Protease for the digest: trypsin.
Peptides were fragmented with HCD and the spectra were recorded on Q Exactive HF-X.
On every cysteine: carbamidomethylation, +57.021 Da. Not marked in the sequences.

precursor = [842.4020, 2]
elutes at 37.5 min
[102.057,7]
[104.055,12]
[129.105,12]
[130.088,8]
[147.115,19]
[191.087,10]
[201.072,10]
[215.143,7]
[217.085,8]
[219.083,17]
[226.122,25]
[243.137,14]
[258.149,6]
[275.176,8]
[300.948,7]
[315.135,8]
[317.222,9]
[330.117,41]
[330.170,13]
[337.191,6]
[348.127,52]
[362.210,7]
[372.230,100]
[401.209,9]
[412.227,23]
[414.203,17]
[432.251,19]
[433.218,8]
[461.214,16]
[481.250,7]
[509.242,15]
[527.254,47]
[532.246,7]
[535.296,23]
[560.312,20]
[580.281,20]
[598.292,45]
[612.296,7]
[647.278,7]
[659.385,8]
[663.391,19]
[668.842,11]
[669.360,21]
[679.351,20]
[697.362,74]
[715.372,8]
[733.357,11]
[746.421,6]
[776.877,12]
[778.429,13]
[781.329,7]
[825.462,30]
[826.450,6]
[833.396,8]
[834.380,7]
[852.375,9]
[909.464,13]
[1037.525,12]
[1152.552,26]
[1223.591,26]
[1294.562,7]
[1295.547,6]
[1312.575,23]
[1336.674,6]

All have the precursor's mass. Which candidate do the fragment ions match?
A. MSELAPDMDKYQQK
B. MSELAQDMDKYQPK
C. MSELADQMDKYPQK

Candidate C, MSELADQMDKYPQK.

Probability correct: 0.99
Peak labels: 102.057: imm(E), 104.055: imm(M), 129.105: y1-H2O+, 130.088: y1-NH3+, 147.115: y1+, 191.087: a2+, 201.072: b2-H2O+, 215.143: int EL-CO, 217.085: int SE, 219.083: b2+, 226.122: int PQ, 243.137: int EL, 258.149: y2-NH3+, 275.176: y2+, 315.135: int ADQ, 330.117: b3-H2O+, 330.170: int SEL, 348.127: b3+, 372.230: y3+, 401.209: int SELA, 433.218: a4+, 461.214: b4+, 532.246: b5+, 535.296: y4+, 612.296: y10++, 647.278: b6+, 663.391: y5+, 668.842: y11++, 733.357: y12++, 776.877: y13++, 833.396: p-H2O++, 909.464: y7+, 1037.525: y8+, 1152.552: y9+, 1223.591: y10+, 1294.562: b11-H2O+, 1295.547: b11-NH3+, 1312.575: b11+, 1336.674: y11+